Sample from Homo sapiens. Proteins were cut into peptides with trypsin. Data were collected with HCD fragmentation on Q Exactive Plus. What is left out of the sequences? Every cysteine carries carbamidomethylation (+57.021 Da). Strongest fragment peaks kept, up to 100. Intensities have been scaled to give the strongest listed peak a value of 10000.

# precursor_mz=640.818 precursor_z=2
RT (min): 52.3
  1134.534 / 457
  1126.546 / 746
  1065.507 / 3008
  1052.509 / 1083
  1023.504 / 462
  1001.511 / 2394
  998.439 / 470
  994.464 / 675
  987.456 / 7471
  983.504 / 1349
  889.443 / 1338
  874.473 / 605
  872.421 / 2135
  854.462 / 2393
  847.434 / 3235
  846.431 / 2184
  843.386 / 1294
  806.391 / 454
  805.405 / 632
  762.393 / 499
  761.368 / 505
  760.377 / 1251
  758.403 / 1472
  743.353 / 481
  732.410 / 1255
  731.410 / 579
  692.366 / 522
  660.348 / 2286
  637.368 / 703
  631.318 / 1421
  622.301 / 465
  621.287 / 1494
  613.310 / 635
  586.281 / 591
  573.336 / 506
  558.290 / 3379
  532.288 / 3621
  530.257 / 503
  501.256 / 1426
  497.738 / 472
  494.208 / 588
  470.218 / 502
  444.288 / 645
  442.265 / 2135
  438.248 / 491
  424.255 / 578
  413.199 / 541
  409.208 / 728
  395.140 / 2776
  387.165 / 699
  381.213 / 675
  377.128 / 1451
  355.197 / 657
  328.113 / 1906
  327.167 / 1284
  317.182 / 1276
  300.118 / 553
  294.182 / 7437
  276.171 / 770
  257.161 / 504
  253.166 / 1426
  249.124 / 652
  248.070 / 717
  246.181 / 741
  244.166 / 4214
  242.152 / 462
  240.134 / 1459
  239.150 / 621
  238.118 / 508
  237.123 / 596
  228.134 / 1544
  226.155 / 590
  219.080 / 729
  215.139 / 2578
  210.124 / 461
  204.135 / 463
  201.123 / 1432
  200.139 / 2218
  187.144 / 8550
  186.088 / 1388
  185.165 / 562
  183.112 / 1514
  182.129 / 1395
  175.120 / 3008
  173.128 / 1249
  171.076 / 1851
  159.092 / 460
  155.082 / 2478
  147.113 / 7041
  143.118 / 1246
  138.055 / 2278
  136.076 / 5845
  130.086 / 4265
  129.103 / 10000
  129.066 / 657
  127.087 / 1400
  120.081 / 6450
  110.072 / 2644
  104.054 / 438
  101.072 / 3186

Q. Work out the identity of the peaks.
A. y1 at 147.113 | y2 at 294.182 | y3 at 409.208 | y5 at 621.287 | b4 at 532.288 | b5 at 660.348 | b7 at 872.421 | b8 at 987.456 | b9 at 1134.534 | y1-18 at 129.103 | y1-17 at 130.086 | y2-18 at 276.171 | b2-17 at 253.166 | internal PDD at 328.113 | Imm-Q at 101.072 | Imm-F at 120.081

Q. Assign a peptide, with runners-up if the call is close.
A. {"LRFDQPDDFK": "99%"}
Apparently also in the isolation window: QVYMSLPQGEK (2+), giving b2 at 228.134 | y5 at 558.290 | y7 at 758.403 | y8 at 889.443 | y9 at 1052.509